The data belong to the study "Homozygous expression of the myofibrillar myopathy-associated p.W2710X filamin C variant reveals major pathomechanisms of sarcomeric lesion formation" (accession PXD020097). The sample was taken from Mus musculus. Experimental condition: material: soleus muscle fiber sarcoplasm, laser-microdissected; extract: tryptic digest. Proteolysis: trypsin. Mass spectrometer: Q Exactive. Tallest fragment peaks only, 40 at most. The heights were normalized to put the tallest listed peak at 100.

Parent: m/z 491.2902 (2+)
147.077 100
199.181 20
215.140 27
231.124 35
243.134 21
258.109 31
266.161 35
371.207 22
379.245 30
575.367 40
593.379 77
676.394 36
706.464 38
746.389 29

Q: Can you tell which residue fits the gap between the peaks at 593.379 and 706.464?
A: Here the gap is 113.085, a match for leucine or isoleucine (L/I) with its residue mass of 113.084.

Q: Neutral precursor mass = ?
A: 980.566 Da, i.e. (m/z − 1.00728) × 2.

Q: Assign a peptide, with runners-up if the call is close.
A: KHTLIIEGA
How sure: very high

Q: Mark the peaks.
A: {"147.08": "y2", "215.14": "internal TL", "243.13": "internal IE", "258.11": "y3-18", "266.16": "b2", "575.37": "b5-18", "593.38": "b5", "706.46": "b6"}

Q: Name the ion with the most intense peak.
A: m/z 147.077 is assigned as y2, that is, the last 2 residues (GA), charge 1+.